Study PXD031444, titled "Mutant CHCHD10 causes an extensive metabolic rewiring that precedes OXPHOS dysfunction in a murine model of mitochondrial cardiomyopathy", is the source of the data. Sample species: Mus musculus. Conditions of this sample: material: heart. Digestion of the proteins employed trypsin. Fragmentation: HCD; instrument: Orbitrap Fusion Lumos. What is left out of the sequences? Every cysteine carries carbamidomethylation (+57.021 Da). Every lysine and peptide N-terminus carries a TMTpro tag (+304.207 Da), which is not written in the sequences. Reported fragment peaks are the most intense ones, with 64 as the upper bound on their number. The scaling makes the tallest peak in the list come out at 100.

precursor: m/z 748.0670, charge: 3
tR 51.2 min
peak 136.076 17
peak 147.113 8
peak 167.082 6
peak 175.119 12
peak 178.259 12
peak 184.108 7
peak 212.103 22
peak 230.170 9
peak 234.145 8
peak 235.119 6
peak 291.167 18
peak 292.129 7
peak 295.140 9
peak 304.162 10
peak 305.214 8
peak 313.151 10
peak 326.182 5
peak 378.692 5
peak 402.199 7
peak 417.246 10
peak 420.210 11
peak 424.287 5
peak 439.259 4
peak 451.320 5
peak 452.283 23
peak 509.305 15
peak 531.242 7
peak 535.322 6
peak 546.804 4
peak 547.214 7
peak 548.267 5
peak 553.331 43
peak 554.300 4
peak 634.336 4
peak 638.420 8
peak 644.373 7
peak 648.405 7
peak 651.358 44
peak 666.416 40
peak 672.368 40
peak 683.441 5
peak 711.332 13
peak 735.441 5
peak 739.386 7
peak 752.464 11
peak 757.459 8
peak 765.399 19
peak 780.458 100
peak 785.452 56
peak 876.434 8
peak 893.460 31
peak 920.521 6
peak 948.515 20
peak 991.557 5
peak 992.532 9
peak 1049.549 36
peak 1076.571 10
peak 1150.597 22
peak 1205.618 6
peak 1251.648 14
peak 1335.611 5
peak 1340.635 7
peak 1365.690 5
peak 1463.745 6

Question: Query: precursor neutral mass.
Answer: 2241.179 Da, calculated as (m/z − 1.00728) × 3.

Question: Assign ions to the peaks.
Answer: y(1) = 175.12; internal NP-CO = 184.11; internal NP = 212.10; internal PH = 235.12; internal PNT-H2O = 295.14; y(2) = 304.16; intact tag = 305.21; internal PNT = 313.15; y(5)++ = 326.18; y(3) = 417.25; a(1) = 424.29; b(1) = 452.28; b(2)-H2O = 535.32; b(2) = 553.33; y(4) = 554.30; y(5)-NH3 = 634.34; a(3) = 638.42; b(3)-H2O = 648.41; y(5) = 651.36; b(3) = 666.42; a(4) = 752.46; y(6) = 765.40; b(4) = 780.46; y(7)-NH3 = 876.43; y(7) = 893.46; b(6) = 991.56; y(8) = 992.53; y(9) = 1049.55; y(10) = 1150.60; y(11) = 1251.65; y(12) = 1365.69

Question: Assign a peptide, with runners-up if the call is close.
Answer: {"FTLNPNTTGVQNPHIER": "99%"}